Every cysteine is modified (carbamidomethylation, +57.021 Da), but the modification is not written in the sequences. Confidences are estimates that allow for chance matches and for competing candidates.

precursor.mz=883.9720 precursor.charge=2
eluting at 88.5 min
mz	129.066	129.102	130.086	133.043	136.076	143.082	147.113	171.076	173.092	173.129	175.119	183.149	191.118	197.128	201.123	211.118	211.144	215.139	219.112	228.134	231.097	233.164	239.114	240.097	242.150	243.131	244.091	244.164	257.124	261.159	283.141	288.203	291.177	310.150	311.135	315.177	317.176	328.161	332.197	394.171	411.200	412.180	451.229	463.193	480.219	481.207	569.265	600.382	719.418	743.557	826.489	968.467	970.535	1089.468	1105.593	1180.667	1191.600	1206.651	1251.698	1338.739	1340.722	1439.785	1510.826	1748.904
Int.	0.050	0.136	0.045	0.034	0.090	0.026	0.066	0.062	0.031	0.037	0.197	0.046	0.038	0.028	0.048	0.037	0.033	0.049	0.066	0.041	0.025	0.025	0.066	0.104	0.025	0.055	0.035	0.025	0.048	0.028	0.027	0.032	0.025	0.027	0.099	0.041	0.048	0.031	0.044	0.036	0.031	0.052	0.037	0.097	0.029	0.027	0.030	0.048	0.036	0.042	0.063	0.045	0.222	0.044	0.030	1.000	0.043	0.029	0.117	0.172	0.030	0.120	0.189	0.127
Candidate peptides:
* QQATSAPISGPEAAALVR: 0.99
Modified residues: none
Molecular formula: C75H127N23O26
Theoretical neutral mass: 1765.9323 Da
Explained intensity: 59%
Cleavages seen: 8 of 17
Precursor neutral mass: 1765.929 Da
Residues whose order the peaks leave open: P7-I8, S9-E12, A13-V17
Peaks accounted for:
y12: 1180.67
y10: 970.54
y1: 175.12
y16: 1510.83
y14: 1338.74
y15: 1439.79
y13: 1251.70
b2-NH3: 240.10
b3-NH3: 311.14
b2-H2O: 239.11
b4-NH3: 412.18
b2: 257.12
internal IS: 201.12
y6: 600.38
internal PI-CO: 183.15
internal IS-CO: 173.13
internal PI: 211.14
b4-H2O: 411.20
b3: 328.16
internal AT: 173.09
b6-H2O: 569.27
b3-H2O: 310.15
internal AA: 143.08

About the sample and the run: The sample was taken from Schistosoma mansoni. Conditions of this sample: material: male head; time: adult, 45 days after mouse infection; sex: male. Enzyme: trypsin.